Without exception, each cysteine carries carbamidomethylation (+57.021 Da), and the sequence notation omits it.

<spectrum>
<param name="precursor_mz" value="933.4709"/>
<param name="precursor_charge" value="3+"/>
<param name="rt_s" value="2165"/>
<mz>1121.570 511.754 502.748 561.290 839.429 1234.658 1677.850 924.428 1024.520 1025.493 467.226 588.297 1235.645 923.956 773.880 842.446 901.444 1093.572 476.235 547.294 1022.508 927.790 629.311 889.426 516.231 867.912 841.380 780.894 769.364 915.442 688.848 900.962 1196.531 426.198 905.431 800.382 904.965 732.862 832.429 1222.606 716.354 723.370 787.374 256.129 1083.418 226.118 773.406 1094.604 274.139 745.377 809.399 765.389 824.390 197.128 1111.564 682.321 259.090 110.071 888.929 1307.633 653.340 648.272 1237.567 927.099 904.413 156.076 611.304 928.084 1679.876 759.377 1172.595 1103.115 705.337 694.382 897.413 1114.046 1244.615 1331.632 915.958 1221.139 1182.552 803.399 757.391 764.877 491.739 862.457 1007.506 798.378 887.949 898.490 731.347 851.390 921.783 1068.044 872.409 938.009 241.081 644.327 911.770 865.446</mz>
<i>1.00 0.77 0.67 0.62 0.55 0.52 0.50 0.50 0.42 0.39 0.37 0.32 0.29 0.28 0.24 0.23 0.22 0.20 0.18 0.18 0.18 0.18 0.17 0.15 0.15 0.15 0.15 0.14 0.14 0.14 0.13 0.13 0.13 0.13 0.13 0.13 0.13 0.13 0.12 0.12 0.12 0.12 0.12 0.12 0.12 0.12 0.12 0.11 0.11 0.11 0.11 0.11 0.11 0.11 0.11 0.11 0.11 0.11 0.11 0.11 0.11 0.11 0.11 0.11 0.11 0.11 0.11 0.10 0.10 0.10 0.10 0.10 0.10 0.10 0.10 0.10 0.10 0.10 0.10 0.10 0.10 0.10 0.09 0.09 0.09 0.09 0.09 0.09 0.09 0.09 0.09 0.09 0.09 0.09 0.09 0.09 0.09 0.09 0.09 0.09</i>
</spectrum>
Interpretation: DVRHSSPATAVPSASTPLPQGVHLTESG
Posterior probability: 0.90
Precursor error: -3.1 ppm
Matched intensity: 44%
Neutral mass: 2797.391 Da
Residues the ladder does not order: D1-S6, P7-T9, P12-S13, S15-T16, P17-L18, P19-G28
Explained peaks:
- y10, 1024.520
- y12, 1234.658
- y17, 1677.850
- y17++, 839.429
- b6, 682.321
- b9++, 476.235
- b10, 1022.508
- b10++, 511.754
- b11, 1121.570
- b11++, 561.290
- b13++, 653.340
- b14++, 688.848
- b18++, 887.949
- y19-NH3++, 915.958
- y23-H2O++, 1093.572
- b9-H2O++, 467.226
- b10-H2O++, 502.748
- b13-H2O++, 644.327
- b15-H2O++, 723.370
- b16-H2O++, 773.880
- precursor-NH3+++, 927.790
- internal VP, 197.128
- internal PQ, 226.118
- internal SPA, 256.129
- imm H, 110.071

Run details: Sample conditions: run type: standard. How were the ions fragmented? By HCD. Sample: chemically synthesised peptides.